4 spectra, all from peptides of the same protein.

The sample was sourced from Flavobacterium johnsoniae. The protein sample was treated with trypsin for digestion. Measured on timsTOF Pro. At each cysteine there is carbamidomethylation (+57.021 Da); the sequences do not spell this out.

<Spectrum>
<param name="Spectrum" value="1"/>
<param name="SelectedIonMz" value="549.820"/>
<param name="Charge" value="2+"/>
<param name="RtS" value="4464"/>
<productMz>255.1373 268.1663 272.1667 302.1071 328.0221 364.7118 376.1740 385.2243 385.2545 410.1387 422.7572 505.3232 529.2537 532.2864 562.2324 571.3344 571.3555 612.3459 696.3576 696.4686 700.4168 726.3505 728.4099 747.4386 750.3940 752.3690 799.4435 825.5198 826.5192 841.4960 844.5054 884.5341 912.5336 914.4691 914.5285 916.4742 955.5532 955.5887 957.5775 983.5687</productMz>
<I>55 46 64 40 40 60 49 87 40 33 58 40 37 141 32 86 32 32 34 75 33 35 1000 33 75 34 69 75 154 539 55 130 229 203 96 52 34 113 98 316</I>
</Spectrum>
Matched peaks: 385.2243 b3 | 532.2864 b4 | 728.4099 b6 | 364.7118 b6^2+ | 841.4960 b7 | 912.5336 b8 | 983.5687 b9 | 700.4168 a6 | 884.5341 a8
First choice: RLDFPVLAAP (almost certain)

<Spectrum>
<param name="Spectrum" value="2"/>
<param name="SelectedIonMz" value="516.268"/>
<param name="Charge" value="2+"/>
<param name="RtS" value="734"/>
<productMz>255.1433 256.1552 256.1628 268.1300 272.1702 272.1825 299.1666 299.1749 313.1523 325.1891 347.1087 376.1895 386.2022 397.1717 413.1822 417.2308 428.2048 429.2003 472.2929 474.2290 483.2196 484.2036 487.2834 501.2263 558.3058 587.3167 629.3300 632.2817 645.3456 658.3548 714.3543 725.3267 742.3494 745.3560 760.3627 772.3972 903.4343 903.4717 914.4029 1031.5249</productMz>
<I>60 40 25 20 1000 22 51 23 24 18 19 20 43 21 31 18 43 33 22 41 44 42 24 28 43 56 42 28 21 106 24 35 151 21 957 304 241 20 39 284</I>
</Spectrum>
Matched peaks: 272.1702 y2 | 474.2290 y4 | 587.3167 y5 | 658.3548 y6 | 772.3972 y7 | 903.4343 y8 | 558.3058 b5 | 645.3456 b6 | 760.3627 b7 | 255.1433 y2-NH3 | 428.2048 b4-NH3 | 742.3494 b7-H2O | 1031.5249 precursor | 386.2022 int NALS
First choice: KMNALSDPR (almost certain)

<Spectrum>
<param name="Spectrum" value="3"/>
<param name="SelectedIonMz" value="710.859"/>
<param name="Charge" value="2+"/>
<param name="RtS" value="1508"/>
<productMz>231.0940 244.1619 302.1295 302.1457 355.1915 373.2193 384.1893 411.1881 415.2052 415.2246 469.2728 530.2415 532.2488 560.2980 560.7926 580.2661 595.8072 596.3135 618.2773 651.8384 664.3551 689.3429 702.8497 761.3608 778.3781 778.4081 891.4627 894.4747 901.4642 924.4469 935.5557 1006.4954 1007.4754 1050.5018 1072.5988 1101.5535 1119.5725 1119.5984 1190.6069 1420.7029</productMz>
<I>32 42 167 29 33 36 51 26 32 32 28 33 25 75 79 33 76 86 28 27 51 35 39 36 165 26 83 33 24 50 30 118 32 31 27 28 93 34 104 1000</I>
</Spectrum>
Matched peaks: 244.1619 y2 | 469.2728 y4 | 778.3781 y7 | 891.4627 y8 | 1006.4954 y9 | 1119.5725 y10 | 1190.6069 y11 | 595.8072 y11^2+ | 231.0940 b2 | 302.1295 b3 | 530.2415 b5 | 355.1915 y3-NH3 | 761.3608 y7-NH3 | 1101.5535 y10-H2O | 580.2661 b11-H2O^2+ | 1420.7029 precursor | 596.3135 y11^2+ 13C
First choice: TEALDIDGHPQPK (almost certain)

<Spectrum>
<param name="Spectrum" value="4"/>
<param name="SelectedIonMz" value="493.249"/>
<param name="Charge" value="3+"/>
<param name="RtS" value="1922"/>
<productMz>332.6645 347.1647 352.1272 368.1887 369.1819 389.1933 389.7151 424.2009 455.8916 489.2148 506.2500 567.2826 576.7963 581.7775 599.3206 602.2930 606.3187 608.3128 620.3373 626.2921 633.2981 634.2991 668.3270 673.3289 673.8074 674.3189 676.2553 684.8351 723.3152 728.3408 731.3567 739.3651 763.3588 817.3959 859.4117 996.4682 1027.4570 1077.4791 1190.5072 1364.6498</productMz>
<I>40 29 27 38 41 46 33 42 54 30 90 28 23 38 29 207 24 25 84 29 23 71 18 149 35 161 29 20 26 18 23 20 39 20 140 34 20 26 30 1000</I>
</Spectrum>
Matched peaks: 602.2930 y4 | 673.3289 y5 | 859.4117 y6 | 996.4682 y7 | 634.2991 y9^2+ | 1364.6498 y10 | 674.3189 y10-NH3^2+ | 739.3651 precursor^2+ | 506.2500 int PDRH | 763.3588 int PDRHWA
First choice: IPDRHWATYYR (almost certain)

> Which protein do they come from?
RagB/SusD domain protein (Fjoh_0404, A5FMX2).

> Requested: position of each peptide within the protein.
IPDRHWATYYR (87-97), TEALDIDGHPQPK (155-167), KMNALSDPR (288-296), RLDFPVLAAP (430-439).

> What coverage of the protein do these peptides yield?
The peptides cover 43 of the 488 residues, i.e. 9%.